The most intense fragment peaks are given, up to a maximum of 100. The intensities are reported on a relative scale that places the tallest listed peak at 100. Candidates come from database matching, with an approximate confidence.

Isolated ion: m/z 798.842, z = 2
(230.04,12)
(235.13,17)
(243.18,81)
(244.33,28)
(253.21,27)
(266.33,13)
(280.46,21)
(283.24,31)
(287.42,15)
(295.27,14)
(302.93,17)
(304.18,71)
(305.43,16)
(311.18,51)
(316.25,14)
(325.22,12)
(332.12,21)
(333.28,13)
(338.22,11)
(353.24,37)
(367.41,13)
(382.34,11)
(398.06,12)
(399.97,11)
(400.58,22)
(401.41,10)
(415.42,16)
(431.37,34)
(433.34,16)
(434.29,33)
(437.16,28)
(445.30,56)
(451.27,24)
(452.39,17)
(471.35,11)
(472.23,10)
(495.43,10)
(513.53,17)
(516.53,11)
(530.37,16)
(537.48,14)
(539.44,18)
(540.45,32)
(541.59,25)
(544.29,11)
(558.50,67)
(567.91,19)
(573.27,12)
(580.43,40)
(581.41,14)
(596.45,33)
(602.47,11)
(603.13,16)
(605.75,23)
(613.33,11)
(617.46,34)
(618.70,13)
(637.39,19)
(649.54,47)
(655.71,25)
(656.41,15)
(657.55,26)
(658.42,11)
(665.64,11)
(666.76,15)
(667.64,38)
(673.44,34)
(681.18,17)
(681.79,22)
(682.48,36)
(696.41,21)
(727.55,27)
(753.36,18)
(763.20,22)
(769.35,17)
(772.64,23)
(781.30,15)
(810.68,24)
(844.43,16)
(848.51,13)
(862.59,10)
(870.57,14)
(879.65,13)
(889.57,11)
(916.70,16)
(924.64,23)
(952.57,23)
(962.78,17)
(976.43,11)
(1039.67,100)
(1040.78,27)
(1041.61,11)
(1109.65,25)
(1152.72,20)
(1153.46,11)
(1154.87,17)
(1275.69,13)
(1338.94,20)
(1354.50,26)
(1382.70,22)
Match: LESDIDNETM(+15.99)EER [0.99]
Modified residues: oxidation on M10; Elemental formula: C62H101N17O30S; Calculated mass: 1595.6621 Da; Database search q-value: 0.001; Species: Mus musculus; Observed mass: 1595.669 Da; Residues the ladder does not order: L1-E2, S3-D4, N7-E8, E12-R13
Fragment matches:
ion	m/z
b2	243.18
y2	304.18
y3	433.34
b4	445.30
a5	530.37
b5-H2O	540.45
b5	558.50
y4	580.43
y4 isotope	581.41
b6	673.44
b7-H2O	769.35
b8	916.70
y7	924.64
y8	1039.67
y8 isotope	1040.78
y9	1152.72
b11-H2O	1275.69
y11	1354.50

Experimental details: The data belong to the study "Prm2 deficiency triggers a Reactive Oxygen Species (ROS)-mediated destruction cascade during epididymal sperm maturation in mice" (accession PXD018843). Species of origin: Mus musculus. The peptides result from digestion with trypsin. Precursors were fragmented using CID; instrument: LTQ Orbitrap Elite. Fragment masses are of low resolution, good to about 0.5 m/z.